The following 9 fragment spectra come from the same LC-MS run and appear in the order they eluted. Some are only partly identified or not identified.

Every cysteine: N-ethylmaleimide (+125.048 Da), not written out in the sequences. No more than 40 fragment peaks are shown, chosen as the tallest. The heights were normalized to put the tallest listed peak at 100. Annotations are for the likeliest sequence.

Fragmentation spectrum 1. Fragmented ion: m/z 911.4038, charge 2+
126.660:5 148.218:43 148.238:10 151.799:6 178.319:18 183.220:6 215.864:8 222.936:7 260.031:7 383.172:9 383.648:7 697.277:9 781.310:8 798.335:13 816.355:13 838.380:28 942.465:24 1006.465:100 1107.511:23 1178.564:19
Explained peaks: y8 at 838.380, y10 at 1006.465, y11 at 1107.511, y12 at 1178.564, b10 at 816.355, b6-H2O at 383.172, b9-H2O at 697.277, b10-H2O at 798.335
Peptide call: AGGSAGNEATPAPSTSGM[Oxidation]SR - 60%

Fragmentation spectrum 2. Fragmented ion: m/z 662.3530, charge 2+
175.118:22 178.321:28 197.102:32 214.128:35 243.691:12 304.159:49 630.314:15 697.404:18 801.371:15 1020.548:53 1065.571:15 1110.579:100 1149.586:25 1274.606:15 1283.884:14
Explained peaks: y1 at 175.118, y2 at 304.159, y7 at 801.371, y10 at 1110.579, b2 at 214.128, b7 at 697.404, b10 at 1020.548, b11 at 1149.586, b2-NH3 at 197.102
Peptide call: GRPLVSSPPEER - 90%
Theoretical neutral mass: 1322.6943 Da
Explained intensity: 78%
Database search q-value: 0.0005

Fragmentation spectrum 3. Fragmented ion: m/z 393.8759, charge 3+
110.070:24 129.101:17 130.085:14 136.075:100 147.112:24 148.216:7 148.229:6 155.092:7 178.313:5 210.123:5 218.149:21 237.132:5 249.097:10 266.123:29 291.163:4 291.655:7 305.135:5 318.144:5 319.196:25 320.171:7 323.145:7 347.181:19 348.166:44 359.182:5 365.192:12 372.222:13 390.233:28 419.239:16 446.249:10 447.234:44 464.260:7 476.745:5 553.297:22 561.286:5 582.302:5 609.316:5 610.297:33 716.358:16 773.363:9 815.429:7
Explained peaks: y1 at 147.112, y2 at 218.149, y3 at 319.196, y4 at 390.233, y5 at 553.297, y6 at 716.358, y7 at 815.429, y8^2 at 476.745, b3 at 365.192, b4 at 464.260, y1-H2O at 129.101, y1-NH3 at 130.085, y4-H2O at 372.222, b2-H2O at 210.123, b3-H2O at 347.181, b3-NH3 at 348.166, b4-H2O at 446.249, b4-NH3 at 447.234, b5-H2O at 609.316, b5-NH3 at 610.297, b6-NH3 at 773.363, internal VH at 237.132, immonium H at 110.070, immonium Y at 136.075
Peptide call: QVHVYYATAK - 99%
Theoretical neutral mass: 1178.6084 Da
Explained intensity: 79%
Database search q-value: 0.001

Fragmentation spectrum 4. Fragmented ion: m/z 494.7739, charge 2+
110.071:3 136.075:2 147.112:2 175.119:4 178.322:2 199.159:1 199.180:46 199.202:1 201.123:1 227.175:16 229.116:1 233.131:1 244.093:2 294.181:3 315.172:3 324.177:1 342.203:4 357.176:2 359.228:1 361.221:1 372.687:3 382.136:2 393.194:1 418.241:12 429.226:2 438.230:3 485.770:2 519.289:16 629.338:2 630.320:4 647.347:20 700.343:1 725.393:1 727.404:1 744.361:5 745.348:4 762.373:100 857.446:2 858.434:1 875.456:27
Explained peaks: y1 at 175.119, y3 at 361.221, y4 at 418.241, y5 at 519.289, y6 at 647.347, y6^2 at 324.177, y7 at 762.373, y8 at 875.456, y8^2 at 438.230, b2 at 227.175, b3 at 342.203, y6-H2O at 629.338, y6-NH3 at 630.320, y6-H2O^2 at 315.172, y7-H2O at 744.361, y7-NH3 at 745.348, y7-H2O^2 at 372.687, y8-H2O at 857.446, y8-NH3 at 858.434, y8-H2O^2 at 429.226, a2 at 199.180, parent-H2O^2 at 485.770, internal LD-CO at 201.123, internal LD at 229.116, internal DQ at 244.093, internal LDQ at 357.176
Peptide call: ILDQTGSVR - 99%
Theoretical neutral mass: 987.5349 Da
Explained intensity: 93%
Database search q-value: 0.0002

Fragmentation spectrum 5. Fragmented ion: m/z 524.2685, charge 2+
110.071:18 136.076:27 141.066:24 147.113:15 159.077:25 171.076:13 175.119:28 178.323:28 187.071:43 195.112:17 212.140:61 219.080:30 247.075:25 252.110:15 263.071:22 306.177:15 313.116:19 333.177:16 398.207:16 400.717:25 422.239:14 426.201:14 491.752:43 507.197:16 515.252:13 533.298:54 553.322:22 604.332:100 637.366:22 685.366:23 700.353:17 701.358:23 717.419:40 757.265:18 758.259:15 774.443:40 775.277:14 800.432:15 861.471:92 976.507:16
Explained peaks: y1 at 147.113, y3 at 333.177, y5 at 533.298, y6 at 604.332, y7 at 717.419, y8 at 774.443, y9 at 861.471, y10 at 976.507, b2 at 187.071, b6 at 515.252, y9-H2O^2 at 422.239, b4-H2O at 313.116, b5-H2O at 426.201, a2 at 159.077
Peptide call: ADSGLASIGEK - 99%
Theoretical neutral mass: 1046.5244 Da
Explained intensity: 46%
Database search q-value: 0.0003

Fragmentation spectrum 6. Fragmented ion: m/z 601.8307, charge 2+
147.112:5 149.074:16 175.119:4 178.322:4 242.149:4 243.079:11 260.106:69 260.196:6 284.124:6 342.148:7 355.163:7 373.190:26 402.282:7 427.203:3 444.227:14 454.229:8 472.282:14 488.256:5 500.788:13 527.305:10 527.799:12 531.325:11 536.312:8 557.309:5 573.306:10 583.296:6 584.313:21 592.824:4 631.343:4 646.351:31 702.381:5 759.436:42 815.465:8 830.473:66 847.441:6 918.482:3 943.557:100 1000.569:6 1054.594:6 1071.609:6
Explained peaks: y1 at 147.112, y3 at 402.282, y4 at 531.325, y5 at 646.351, y6 at 759.436, y7 at 830.473, y8 at 943.557, y8^2 at 472.282, y9 at 1071.609, y9^2 at 536.312, b2 at 260.106, b3 at 373.190, b4 at 444.227, b5 at 557.309, y9-NH3 at 1054.594, y9-H2O^2 at 527.305, y9-NH3^2 at 527.799, b2-NH3 at 243.079, b4-NH3 at 427.203, parent-H2O^2 at 592.824, internal QL at 242.149
Peptide call: MQLAIDEVRK - 99%
Theoretical neutral mass: 1201.6489 Da
Explained intensity: 76%
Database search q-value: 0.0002

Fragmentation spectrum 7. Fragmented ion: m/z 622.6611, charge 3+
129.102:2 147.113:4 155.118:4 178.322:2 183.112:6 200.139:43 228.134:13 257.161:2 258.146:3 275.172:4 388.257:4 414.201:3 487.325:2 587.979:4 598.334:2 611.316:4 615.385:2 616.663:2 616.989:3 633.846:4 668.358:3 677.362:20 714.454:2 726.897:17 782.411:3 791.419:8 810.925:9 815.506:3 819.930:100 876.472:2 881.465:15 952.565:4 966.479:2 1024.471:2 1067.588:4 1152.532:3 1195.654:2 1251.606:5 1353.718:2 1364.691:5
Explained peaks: y1 at 147.113, y2 at 275.172, y3 at 388.257, y4 at 487.325, y5 at 615.385, y6 at 714.454, y7 at 815.506, y8 at 952.565, y9 at 1067.588, y10 at 1195.654, y10^2 at 598.334, y11^2 at 633.846, y12 at 1353.718, y12^2 at 677.362, y13^2 at 726.897, y14^2 at 791.419, y15^2 at 819.930, y16^2 at 876.472, b2 at 228.134, b4 at 414.201, b11 at 1152.532, b12 at 1251.606, y1-H2O at 129.102, y2-NH3 at 258.146, y12-H2O^2 at 668.358, y14-H2O^2 at 782.411, y15-H2O^2 at 810.925, a2 at 200.139, a3 at 257.161, parent-H2O^3 at 616.663, parent-NH3^3 at 616.989
Peptide call: NLGEVSAQDHTVQVLQK - 99%
Theoretical neutral mass: 1864.9643 Da
Explained intensity: 86%
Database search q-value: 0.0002

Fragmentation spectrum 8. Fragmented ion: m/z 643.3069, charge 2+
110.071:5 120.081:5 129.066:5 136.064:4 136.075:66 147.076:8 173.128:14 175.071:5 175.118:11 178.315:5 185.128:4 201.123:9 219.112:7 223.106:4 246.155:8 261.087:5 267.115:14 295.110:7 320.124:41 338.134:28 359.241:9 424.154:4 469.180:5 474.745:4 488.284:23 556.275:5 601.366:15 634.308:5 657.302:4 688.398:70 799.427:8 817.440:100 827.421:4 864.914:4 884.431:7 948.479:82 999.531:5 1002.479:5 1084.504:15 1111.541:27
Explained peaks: y1 at 175.118, y2 at 246.155, y3 at 359.241, y4 at 488.284, y5 at 601.366, y6 at 688.398, y7 at 817.440, y8 at 948.479, y8^2 at 474.745, y9 at 1111.541, y9^2 at 556.275, b2 at 175.071, b3 at 338.134, b4 at 469.180, y7-H2O at 799.427, b3-H2O at 320.124, a2 at 147.076, parent-H2O^2 at 634.308, internal SI-CO at 173.128, internal LA at 185.128, internal SI at 201.123, internal YM-CO at 267.115, internal YM at 295.110, internal YME at 424.154, immonium Y at 136.075
Peptide call: SSYMESIELAR - 99%
Theoretical neutral mass: 1284.6020 Da
Explained intensity: 87%
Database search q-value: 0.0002

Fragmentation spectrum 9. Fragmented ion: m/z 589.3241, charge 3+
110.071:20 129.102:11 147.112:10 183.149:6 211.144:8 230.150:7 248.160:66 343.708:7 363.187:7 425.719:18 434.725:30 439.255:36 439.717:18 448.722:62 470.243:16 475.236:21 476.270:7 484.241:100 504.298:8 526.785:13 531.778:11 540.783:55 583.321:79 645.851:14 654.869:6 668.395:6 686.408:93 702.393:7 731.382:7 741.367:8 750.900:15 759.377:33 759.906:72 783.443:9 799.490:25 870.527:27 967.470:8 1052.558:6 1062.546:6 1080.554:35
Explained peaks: y1 at 147.112, y2 at 248.160, y3 at 363.187, y4 at 476.270, y6 at 686.408, y6^2 at 343.708, y7 at 799.490, y8 at 870.527, y9^2 at 504.298, y12^2 at 654.869, y14^2 at 783.443, b7 at 759.377, b8^2 at 448.722, b9 at 967.470, b9^2 at 484.241, b10 at 1080.554, b10^2 at 540.783, b12^2 at 645.851, b13^2 at 702.393, b14^2 at 759.906, y1-H2O at 129.102, y2-H2O at 230.150, y6-H2O at 668.395, b7-H2O at 741.367, b8-H2O^2 at 439.717, b9-H2O^2 at 475.236, b10-H2O at 1062.546, b10-H2O^2 at 531.778, b14-H2O^2 at 750.900, a7 at 731.382, a10 at 1052.558, parent-H2O^3 at 583.321, internal LP-CO at 183.149, internal LP at 211.144, internal PLLD at 439.255, immonium H at 110.071
Peptide call: EATRPGFHALPLLDTK - 99%
Theoretical neutral mass: 1764.9523 Da
Explained intensity: 92%
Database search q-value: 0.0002

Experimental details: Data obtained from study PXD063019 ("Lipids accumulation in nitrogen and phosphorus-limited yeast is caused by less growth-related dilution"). Organisms in this study: Yarrowia lipolytica and Rhodotorula toruloides. Sample conditions: strain: IFO0880; material: cells; method: label-free data-dependent acquisition, Orbitrap Fusion Lumos. Proteolysis: trypsin. Fragmented using HCD.